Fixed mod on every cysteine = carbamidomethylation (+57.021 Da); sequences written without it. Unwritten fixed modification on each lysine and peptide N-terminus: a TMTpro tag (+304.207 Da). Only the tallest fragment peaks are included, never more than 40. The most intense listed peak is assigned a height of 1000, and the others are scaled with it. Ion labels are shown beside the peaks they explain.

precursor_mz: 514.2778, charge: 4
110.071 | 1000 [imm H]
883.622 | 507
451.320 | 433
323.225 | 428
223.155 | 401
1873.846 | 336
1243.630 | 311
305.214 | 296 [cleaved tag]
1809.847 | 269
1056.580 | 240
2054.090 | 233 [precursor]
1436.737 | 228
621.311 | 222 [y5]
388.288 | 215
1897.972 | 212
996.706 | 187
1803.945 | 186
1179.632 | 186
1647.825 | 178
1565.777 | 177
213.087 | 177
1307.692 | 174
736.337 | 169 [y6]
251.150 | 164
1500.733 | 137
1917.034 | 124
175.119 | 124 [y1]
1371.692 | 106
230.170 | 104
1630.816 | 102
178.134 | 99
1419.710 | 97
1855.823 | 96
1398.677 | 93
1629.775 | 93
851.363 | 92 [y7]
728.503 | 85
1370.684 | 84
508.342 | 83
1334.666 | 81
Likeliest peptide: HITDKDDFANNR
Probability: 90%
Alternative assignments: n/a
Elemental formula: C76[13C]14H142N22[15N]4O28 | Monoisotopic mass: 2053.0838 Da | Precursor mass error: -0.8 ppm | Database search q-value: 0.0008 | Protein's organism: Rattus norvegicus | Measured neutral mass: 2053.082 Da | Residues whose order the peaks leave open: H1-K5, F8-N11

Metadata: Species of origin: Rattus norvegicus. Sample details: material: hippocampus; time: young adult (8 weeks old at start); tmt mix: ethanol gavage and water gavage rats; fraction: 1. Proteolysis: trypsin. MS/MS acquired on Q Exactive HF.